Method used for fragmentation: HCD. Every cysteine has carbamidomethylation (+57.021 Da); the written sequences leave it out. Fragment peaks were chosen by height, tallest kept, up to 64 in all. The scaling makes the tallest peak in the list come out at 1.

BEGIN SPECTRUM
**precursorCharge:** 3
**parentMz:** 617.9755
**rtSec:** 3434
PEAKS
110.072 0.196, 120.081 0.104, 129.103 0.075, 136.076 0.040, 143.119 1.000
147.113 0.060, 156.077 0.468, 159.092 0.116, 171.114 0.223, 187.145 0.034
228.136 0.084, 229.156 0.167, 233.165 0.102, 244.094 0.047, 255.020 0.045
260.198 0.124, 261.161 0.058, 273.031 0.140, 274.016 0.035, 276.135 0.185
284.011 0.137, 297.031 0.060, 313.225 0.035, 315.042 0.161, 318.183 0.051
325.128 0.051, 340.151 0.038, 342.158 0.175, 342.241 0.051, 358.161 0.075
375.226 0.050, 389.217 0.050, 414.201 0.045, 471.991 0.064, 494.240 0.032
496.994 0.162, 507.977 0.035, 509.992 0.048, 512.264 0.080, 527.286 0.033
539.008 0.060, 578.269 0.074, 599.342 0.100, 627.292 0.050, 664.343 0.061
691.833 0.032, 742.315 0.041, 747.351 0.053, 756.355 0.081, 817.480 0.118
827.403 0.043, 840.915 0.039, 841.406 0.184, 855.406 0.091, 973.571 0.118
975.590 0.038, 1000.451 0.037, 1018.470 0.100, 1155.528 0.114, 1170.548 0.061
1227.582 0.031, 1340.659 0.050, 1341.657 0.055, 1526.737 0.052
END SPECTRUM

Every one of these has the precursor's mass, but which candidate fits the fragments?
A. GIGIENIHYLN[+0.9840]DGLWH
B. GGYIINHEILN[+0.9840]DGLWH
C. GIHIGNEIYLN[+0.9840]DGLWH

The peptide is GIGIENIHYLN[+0.9840]DGLWH (A). Per candidate, the matched b and y ions number 15 for A, 7 for B and 10 for C.

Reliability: 0.99
Matched peaks:
143.12 → a2
156.08 → y1
171.11 → b2
110.07 → Imm-H
841.41 → y14++
342.16 → y2
159.09 → Imm-W
1155.53 → y9
1018.47 → y8
855.41 → y7
228.14 → b3
756.36 → y12++
512.26 → y4
578.27 → y9++
1341.66 → b12 isotope
747.35 → y12-H2O++
1340.66 → b12
627.29 → y5
244.09 → EN internal
414.20 → GIEN internal
742.32 → y6
136.08 → Imm-Y
1000.45 → y8-H2O
494.24 → ENIH internal
691.83 → y11++